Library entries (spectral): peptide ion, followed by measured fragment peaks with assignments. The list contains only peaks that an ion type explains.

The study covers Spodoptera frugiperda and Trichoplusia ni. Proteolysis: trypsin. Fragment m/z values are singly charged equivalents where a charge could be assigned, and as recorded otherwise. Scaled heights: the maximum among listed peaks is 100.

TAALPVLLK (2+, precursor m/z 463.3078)
145.097|100 [a_2]; 173.092|63 [b_2]; 569.402|47 [y_5]; 310.212|41 [LPV internal];
244.129|29 [b_3]; 197.128|26 [PV internal]; 157.134|25 [AL-CO internal]; 753.522|19 [y_7];
373.281|17 [y_3]; 381.250|13 [ALPV internal]; 423.296|13 [LPVL internal]; 169.134|13 [PV-CO internal];
185.129|13 [AL internal]; 147.113|12 [y_1]; 260.197|11 [y_2]; 682.486|8 [y_6];
129.102|8 [y_1-H2O]; 282.181|7 [ALP internal]; 130.086|6 [y_1-NH3]; 211.144|4 [LP internal];
824.560|3 [y_8]; 183.149|3 [LP-CO internal]; 199.180|3 [LL-CO internal]; 226.119|3 [b_3-H2O];
472.349|3 [y_4]; 115.087|2 [AA-CO internal]; 227.175|2 [LL internal]; 155.082|2 [b_2-H2O];
143.082|2 [AA internal]; 242.186|2 [y_2-H2O]; 213.160|1 [VL internal]
Conf.: almost certain, 99%

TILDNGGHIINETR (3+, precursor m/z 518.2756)
187.144|100 [a_2]; 632.336|27 [y_5]; 745.420|21 [y_6]; 276.166|21 [y_2];
175.119|15 [y_1]; 215.139|15 [b_2]; 882.479|14 [y_7]; 1110.565|14 [y_10];
110.072|13 [imm. H]; 1338.675|11 [y_12]; 996.521|10 [y_9]; 613.301|7 [y_11^2];
939.501|6 [y_8]; 1320.655|4 [y_12-H2O]; 1093.540|4 [y_10-NH3]; 229.118|4 [LD internal];
201.123|4 [LD-CO internal]; 252.109|3 [GGH internal]; 366.151|3 [NGGH internal]; 158.092|3 [y_1-NH3];
223.155|3 [HI-CO internal]; 405.210|2 [y_3]; 604.786|2 [y_11-NH3^2]; 251.150|2 [HI internal];
195.088|2 [GH internal]; 259.140|2 [y_2-NH3]
Conf.: almost certain, 99%

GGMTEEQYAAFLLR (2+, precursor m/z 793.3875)
175.119|100 [y_1]; 1110.593|87 [y_9]; 853.493|86 [y_7]; 981.550|64 [y_8];
690.430|64 [y_6]; 1239.637|45 [y_10]; 619.392|42 [y_5]; 120.081|34 [imm. F];
548.356|28 [y_4]; 136.076|27 [imm. Y]; 964.524|23 [y_8-NH3]; 401.288|21 [y_3];
288.203|21 [y_2]; 1340.686|19 [y_11]; 453.211|18 [YAAF internal]; 329.124|17 [b_4-H2O];
1092.584|15 [y_9-H2O]; 246.091|14 [b_3]; 271.176|14 [y_2-NH3]; 347.138|13 [b_4];
458.172|12 [b_5-H2O]
Conf.: almost certain, 99%

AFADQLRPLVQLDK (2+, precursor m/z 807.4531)
262.139|100 [y_2]; 147.113|92 [y_1]; 191.118|87 [a_2]; 120.081|85 [imm. F];
129.102|69 [y_1-H2O]; 219.113|64 [b_2]; 130.086|58 [y_1-NH3]; 1239.688|53 [b_11];
1111.629|50 [b_10]; 1324.771|48 [y_11]; 1467.795|45 [b_13]; 1083.635|41 [a_10];
802.419|40 [b_7]; 375.227|37 [y_3]; 1395.797|30 [y_12]; 1012.562|28 [b_9];
1211.691|23 [a_11]; 1209.733|22 [y_10]; 812.489|21 [y_7]; 486.256|20 [y_4-NH3];
1352.773|19 [b_12]; 228.134|18 [VQ internal]; 290.149|18 [b_3]; 211.144|14 [PL internal];
503.284|14 [y_4]; 244.130|12 [y_2-H2O]; 984.567|12 [a_9]; 183.149|10 [PL-CO internal];
968.590|10 [y_8]; 485.273|10 [y_4-H2O]; 242.150|10 [QL internal]; 438.271|8 [PLVQ internal]
Conf.: almost certain, 99%